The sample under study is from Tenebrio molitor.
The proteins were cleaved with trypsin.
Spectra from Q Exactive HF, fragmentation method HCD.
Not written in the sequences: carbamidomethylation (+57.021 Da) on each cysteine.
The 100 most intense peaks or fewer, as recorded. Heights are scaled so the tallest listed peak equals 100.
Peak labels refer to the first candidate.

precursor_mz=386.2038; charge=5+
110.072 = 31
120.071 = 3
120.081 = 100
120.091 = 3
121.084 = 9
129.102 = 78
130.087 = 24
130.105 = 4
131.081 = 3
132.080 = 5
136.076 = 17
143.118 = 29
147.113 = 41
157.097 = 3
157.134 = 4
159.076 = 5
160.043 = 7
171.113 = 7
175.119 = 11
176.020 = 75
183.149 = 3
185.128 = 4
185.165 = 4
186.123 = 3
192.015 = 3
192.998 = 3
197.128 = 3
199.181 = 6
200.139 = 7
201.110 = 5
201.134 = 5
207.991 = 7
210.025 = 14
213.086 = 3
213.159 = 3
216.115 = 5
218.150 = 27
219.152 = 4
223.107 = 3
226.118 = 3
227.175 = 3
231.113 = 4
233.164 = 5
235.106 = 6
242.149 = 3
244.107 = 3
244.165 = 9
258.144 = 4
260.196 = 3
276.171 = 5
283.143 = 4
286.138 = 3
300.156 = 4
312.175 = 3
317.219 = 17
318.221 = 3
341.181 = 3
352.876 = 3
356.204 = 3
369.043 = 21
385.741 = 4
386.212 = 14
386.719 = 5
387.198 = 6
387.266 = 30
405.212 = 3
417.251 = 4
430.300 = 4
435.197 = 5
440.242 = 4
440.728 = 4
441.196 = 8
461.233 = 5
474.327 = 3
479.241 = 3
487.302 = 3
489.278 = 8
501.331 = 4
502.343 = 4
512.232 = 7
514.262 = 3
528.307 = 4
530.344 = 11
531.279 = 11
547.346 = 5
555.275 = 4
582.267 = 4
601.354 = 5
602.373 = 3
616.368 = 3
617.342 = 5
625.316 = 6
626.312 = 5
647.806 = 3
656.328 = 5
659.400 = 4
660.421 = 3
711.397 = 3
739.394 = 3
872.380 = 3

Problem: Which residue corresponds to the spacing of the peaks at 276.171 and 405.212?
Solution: Gap 129.041: glutamate (E), residue mass 129.043.

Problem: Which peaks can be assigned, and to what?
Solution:
120.08 immonium F
129.10 y1-H2O
147.11 y1
110.07 immonium H
218.15 y2
130.09 y1-NH3
317.22 y3
121.08 immonium F 13C
200.14 y2-H2O
626.31 int PDKVDA
276.17 b2
656.33 b11++
528.31 y10++
555.28 int PDKVD
219.15 y2 13C
501.33 y5
430.30 y4
130.11 y1-H2O 13C
300.16 int DAL
318.22 y3 13C
616.37 y6
872.38 b7
647.81 b11-NH3++
405.21 b3
341.18 int PDK
286.14 int VDA

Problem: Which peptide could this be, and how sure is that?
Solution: FKENSEHPDKVDALVAK
Estimated confidence: 99%
Close rivals: nothing close

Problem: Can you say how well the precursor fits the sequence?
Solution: Taking 386.2042 as the calculated m/z, the error equals -1.1 ppm.